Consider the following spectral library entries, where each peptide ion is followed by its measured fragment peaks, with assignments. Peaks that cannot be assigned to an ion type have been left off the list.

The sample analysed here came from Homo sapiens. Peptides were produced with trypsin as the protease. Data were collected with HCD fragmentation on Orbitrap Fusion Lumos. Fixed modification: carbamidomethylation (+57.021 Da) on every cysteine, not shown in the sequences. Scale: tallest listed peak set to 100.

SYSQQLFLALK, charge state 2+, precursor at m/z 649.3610
120.0807	3	imm(F)
129.1020	5	y1-H2O
130.0861	4	y1-NH3
136.0755	9	imm(Y)
147.1126	13	y1
185.1283	2	internal-LA
198.0872	2	internal-SQ-H2O
216.0977	12	internal-SQ
223.1076	99	a2
242.1490	2	internal-QL
251.1026	25	b2
257.1245	2	internal-QQ
260.1968	12	y2
314.2074	2	y3-NH3
320.1243	2	b3-H2O
326.1451	3	internal-SQQ-H2O
331.2339	16	y3
332.1964	2	internal-FLA
338.1341	4	b3
344.1565	7	internal-SQQ
374.2440	3	internal-LFL
416.7673	2	y7++
444.3182	16	y4
445.2812	3	internal-LFLA
448.1831	3	b4-H2O
457.2404	2	internal-SQQL
466.1931	2	b4
472.2857	2	y8-NH3++
480.7987	2	y8++
515.3080	4	y9-H2O++
515.8000	4	y9-NH3++
524.3130	3	y9++
577.2256	2	b5-NH3
591.3866	27	y5
594.2496	2	b5
640.3569	5	prec-H2O++
689.3246	2	b6-H2O
704.4703	34	y6
707.3340	3	b6
815.5029	13	y7-NH3
832.5289	48	y7
836.3913	2	b7-H2O
854.4078	2	b7
943.5606	14	y8-NH3
949.4803	2	b8-H2O
960.5872	17	y8
1029.6046	2	y9-H2O
1030.5923	9	y9-NH3
1047.6191	100	y9
Estimated confidence: very strong

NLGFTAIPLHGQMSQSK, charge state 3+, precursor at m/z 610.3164
147.1127	9	y1
173.0920	4	y3-NH3++
200.1394	76	a2
211.1075	6	b2-NH3
228.1344	42	b2
234.1448	5	y2
268.1642	4	internal-TAI-H2O
285.1561	16	b3
286.1759	4	internal-TAI
377.1827	19	internal-GFTA
449.2342	7	y4
451.7112	12	y8++
547.7760	4	y10-H2O++
556.7807	50	y10++
604.3120	6	b6
604.6459	12	prec-NH3+++
648.8415	5	y12++
699.3653	13	y13++
699.8680	21	y13++ iso1
765.3568	23	y7
772.8984	5	y14++
773.4009	8	y14++ iso1
801.4115	20	y15++
801.9113	35	y15++ iso1
902.4177	15	y8
1015.4948	7	y9
1094.5441	7	y10-H2O
1095.5430	9	y10-H2O iso1
1112.5537	100	y10
1225.6395	6	y11
Estimated confidence: very strong

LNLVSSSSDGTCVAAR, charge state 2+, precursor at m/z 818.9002
175.1185	14	y1
200.1387	7	a2
211.1073	9	b2-NH3
228.1338	98	b2
327.2026	9	internal-NLV
341.2178	63	b3
440.2857	7	b4
734.3558	25	y7
810.3953	11	prec-NH3++
849.3917	11	y8
936.4208	18	y9
937.4259	21	y9 iso1
1023.4520	18	y10
1110.4843	31	y11
1197.5151	100	y12
1296.5884	18	y13
Estimated confidence: very strong

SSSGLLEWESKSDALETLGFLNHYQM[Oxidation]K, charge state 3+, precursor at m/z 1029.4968
159.0912	20	imm(W)
230.1494	11	y2-CH4SO
294.1480	14	y2
301.1132	23	b4-H2O
319.1245	23	b4
404.2142	22	a5
414.1985	36	b5-H2O
432.2090	36	b5
517.2985	15	a6
527.2839	16	b6-H2O
545.2922	19	b6
577.2766	24	y9++
585.2706	30	y4
674.3365	28	b7
722.3274	23	y5
748.8603	19	y12++
836.3747	27	y6
860.4069	33	b8
902.4235	35	b17-NH3++
949.4573	28	y7
1023.8333	31	prec-NH3+++
1089.5428	54	y9-CH4SO
1096.5249	23	y8
1097.5273	23	y8 iso1
1114.0422	26	y19++
1114.5394	42	y19++ iso1
1153.5437	100	y9
1207.0758	21	y20++
1239.5979	24	y21-CH4SO++
1240.0961	49	y21-CH4SO++ iso1
1263.1000	26	y21-NH3++
1266.6364	19	y10
1271.6028	43	y21++
1272.0995	98	y21++ iso1
1328.1447	21	y22++
1328.6388	56	y22++ iso1
1367.6750	24	y11
1477.6844	23	b14
1496.7188	21	y12
Estimated confidence: very strong

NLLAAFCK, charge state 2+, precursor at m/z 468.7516
120.0805	59	imm(F)
129.1022	5	y1-H2O
133.0428	3	imm(C(cam))
147.1126	3	y1
200.1390	93	a2
211.1077	4	b2-NH3
228.1340	35	b2
256.1654	4	internal-LAA
289.1325	11	y2-H2O
290.1173	2	y2-NH3
290.1504	2	internal-AAF
307.1431	36	y2
323.2071	3	b3-H2O
324.1917	3	b3-NH3
341.2178	18	b3
379.1436	4	internal-AFC
412.2561	2	b4
450.1790	3	internal-AAFC
454.2113	24	y3
459.7463	3	prec-H2O++
525.2485	26	y4
596.2853	73	y5
709.3687	100	y6
822.4520	5	y7
Estimated confidence: very strong